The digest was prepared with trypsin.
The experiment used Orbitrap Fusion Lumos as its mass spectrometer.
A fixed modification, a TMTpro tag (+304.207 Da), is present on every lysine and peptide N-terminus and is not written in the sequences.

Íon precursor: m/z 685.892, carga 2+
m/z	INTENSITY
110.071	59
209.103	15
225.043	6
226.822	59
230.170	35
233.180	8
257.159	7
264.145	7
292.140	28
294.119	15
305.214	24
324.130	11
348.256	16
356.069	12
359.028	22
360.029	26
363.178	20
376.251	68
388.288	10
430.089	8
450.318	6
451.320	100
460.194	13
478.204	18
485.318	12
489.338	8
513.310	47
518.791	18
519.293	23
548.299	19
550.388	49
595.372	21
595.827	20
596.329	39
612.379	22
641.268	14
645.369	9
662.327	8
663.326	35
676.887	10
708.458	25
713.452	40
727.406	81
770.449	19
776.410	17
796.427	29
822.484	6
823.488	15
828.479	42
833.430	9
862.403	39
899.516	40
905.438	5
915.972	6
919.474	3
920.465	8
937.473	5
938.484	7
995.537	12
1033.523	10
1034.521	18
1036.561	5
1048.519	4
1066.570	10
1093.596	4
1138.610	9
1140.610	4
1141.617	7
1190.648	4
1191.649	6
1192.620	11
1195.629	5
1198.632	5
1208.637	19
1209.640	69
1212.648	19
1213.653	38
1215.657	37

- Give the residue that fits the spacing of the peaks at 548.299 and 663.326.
  Gap: 115.027 | Match: aspartate (D) | Residue mass: 115.027

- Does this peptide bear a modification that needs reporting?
  The answer is no.

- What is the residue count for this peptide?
  Length: 8 residues.

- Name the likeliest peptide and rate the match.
  AGDDLGSK
Match probability: 99%
Lower-ranked matches: none in contention

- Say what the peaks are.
    305.214 intact tag
  348.256 a1+
  376.251 b1+
  451.320 y1+
  548.299 b3+
  595.372 y3+
  663.326 b4+
  676.887 p-H2O++
  708.458 y4+
  776.410 b5+
  823.488 y5+
  833.430 b6+
  920.465 b7+
  995.537 y7+

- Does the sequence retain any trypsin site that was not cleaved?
  Count: 0.

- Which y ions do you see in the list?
  y1, y3, y4, y5 and y7.